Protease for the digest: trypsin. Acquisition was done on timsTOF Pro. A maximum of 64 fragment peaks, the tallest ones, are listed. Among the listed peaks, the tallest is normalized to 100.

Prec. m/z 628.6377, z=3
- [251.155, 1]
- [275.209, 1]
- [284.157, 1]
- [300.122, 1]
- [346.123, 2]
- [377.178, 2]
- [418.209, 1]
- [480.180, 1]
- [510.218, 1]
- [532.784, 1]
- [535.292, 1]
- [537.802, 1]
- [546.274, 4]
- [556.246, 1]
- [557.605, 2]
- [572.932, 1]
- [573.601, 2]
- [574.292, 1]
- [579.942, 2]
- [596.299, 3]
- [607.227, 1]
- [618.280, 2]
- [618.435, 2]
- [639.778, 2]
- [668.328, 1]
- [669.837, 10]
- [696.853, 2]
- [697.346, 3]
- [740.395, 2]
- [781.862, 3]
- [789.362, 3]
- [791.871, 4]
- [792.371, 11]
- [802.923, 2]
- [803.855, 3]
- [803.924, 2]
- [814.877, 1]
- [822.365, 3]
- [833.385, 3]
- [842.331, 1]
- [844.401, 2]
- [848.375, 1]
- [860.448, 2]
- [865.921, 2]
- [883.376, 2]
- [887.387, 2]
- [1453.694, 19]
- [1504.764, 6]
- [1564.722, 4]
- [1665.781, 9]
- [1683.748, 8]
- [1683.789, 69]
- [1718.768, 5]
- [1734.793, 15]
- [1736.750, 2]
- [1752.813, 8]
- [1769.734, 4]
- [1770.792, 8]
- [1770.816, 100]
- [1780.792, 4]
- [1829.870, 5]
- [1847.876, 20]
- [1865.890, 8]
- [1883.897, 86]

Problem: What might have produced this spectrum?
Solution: ISTEDFERIEEEMKK
Probability: 0.99
Other possibilities: none

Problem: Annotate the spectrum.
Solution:
y2	275.209
b3-H2O	284.157
int. TED	346.123
y4	535.292
b9++	546.274
y9++	596.299
y10++	669.837
y12++	791.871
b7	822.365
y13-H2O++	833.385
y11	1453.694
y12-H2O	1564.722
y13-H2O	1665.781
y13	1683.789
y14-H2O	1752.813
y14	1770.816
p	1883.897

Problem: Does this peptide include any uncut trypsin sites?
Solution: 2, C-terminal to R8 and K14.

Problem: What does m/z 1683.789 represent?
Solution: The signal at m/z 1683.789 corresponds to y13, namely the last 13 residues (TEDFERIEEEMKK), charge 1+.

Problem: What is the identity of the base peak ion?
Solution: mz=1770.816; ion=y14; description=the last 14 residues (STEDFERIEEEMKK), charge 1+